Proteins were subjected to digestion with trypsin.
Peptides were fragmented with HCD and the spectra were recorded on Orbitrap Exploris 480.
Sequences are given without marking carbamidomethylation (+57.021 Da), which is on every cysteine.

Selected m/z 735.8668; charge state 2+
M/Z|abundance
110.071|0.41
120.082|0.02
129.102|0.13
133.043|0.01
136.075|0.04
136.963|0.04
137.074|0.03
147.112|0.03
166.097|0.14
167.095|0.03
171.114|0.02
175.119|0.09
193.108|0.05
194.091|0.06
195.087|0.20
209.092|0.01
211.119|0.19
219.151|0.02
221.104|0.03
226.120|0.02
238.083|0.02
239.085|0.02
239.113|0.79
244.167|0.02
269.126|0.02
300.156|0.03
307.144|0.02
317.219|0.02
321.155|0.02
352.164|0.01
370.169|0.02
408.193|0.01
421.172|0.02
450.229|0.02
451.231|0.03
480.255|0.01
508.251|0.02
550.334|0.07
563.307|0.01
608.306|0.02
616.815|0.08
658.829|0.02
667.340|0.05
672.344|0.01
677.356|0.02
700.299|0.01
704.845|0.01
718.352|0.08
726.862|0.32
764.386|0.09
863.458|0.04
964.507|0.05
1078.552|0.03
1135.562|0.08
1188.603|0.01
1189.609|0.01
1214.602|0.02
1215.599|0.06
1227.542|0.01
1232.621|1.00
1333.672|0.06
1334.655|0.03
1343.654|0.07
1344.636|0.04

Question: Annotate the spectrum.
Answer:
m/z 175.12: y1
m/z 450.23: y4
m/z 563.31: y5
m/z 677.36: y6
m/z 764.39: y7
m/z 863.46: y8
m/z 964.51: y9
m/z 1078.55: y10
m/z 1135.56: y11
m/z 1232.62: y12
m/z 616.82: y12++
m/z 1333.67: y13
m/z 667.34: y13++
m/z 239.11: b2
m/z 1214.60: y12-H2O
m/z 1215.60: y12-NH3
m/z 608.31: y12-NH3++
m/z 658.83: y13-NH3++
m/z 221.10: b2-H2O
m/z 211.12: a2
m/z 726.86: precursor-H2O++
m/z 269.13: internal-PGN
m/z 370.17: internal-TPGN
m/z 110.07: imm H

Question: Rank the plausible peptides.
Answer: HTPGNTVSNLSSTR - high, 99%

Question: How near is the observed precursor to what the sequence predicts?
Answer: Error -2.2 ppm vs. calculated m/z 735.8684.

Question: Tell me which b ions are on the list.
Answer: b2.

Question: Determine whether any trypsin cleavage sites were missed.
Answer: None were missed.

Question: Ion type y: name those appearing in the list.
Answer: y1, y4, y5, y6, y7, y8, y9, y10, y11, y12 and y13.